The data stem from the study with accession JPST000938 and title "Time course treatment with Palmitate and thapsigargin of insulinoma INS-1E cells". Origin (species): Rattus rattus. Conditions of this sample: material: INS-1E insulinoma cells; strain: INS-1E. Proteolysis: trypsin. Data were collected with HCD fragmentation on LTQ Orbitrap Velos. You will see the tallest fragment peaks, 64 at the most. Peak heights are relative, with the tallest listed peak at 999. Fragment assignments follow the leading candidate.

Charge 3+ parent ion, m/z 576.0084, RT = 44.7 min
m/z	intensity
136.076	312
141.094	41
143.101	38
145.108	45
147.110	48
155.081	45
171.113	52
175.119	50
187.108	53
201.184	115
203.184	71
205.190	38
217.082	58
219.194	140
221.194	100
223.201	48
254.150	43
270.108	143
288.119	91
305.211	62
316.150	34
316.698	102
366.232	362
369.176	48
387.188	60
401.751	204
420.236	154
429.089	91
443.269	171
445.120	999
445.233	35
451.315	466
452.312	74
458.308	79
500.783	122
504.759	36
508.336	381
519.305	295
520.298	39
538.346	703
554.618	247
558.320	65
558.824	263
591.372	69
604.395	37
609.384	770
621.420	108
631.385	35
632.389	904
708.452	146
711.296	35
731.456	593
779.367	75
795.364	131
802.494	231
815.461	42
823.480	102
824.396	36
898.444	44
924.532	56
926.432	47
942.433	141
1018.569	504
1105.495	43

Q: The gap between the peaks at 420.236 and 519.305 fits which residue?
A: The separation is 99.069, consistent with valine (V) at residue mass 99.068.

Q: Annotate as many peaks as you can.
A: 171.11 int VA, 217.08 int TD, 270.11 int ATD-18, 288.12 int ATD, 305.21 cleaved tag, 316.15 int TDV, 387.19 int VATD, 420.24 b1, 451.32 y1, 452.31 y1 13C, 519.31 b2, 538.35 y2, 591.37 y3-18, 604.40 a3, 609.38 y3, 632.39 b3, 708.45 y4, 731.46 b4, 802.49 b5, 823.48 y5, 924.53 y6, 1018.57 b7

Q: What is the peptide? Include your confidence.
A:
* [+304.2054]-DVLVATDVASK[+304.2054], high

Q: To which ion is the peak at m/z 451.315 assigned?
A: Peak at m/z 451.315, assigned y1: the last residue (K), charge 1+.